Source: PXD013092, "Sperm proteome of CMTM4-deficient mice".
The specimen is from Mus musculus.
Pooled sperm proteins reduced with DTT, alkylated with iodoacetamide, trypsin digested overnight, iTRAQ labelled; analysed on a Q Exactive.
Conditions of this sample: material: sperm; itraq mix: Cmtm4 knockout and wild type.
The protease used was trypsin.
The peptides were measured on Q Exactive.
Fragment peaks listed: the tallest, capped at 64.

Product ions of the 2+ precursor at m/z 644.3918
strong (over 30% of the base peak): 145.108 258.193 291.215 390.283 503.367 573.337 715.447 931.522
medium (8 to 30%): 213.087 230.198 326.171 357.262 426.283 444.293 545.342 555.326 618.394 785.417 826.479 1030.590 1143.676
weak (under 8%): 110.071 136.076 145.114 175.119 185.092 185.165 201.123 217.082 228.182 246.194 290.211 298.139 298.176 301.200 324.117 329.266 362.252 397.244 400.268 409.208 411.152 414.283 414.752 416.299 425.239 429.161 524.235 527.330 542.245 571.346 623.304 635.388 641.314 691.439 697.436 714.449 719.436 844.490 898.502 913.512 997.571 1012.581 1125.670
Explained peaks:
- 291.215: y1 +K(itraq4)
- 390.283: y2 +V
- 503.367: y3 +I
- 618.394: y4 +D
- 715.447: y5 +P
- 844.490: y6 +E
- 931.522: y7 +S
- 1030.590: y8 +V
- 258.193: b1 +(itraq4)-L
- 357.262: b2 +V
- 444.293: b3 +S
- 573.337: b4 +E
- 785.417: b6 +PD
- 898.502: b7 +I
- 997.571: b8 +V
- 697.436: y5-H2O
- 826.479: y6-H2O
- 913.512: y7-H2O
- 1012.581: y8-H2O
- 426.283: b3-H2O
- 555.326: b4-H2O
- 230.198: a1
- 329.266: a2
- 416.299: a3
- 545.342: a4
- 635.388: prec-H2O 2+
- 185.092: int PD-CO
- 213.087: int PD
- 217.082: int SE
- 326.171: int PDI
- 425.239: int PDIV
- 429.161: int SEPD
- 145.108: cleaved tag
Putative peptide: (itraq4)-LVSEPDIVK(itraq4), probability 99%
Modifications: an iTRAQ 4-plex tag on the N-terminus and an iTRAQ 4-plex tag on K9
Monoisotopic mass: 1286.7689 Da
Precursor mass error: +0.1 ppm
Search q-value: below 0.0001
Protein: Cystatin E2 (Cstdc2, Q9D264)
Position in protein: 34-42
Taxon: Mus musculus
Precursor neutral mass: 1286.769 Da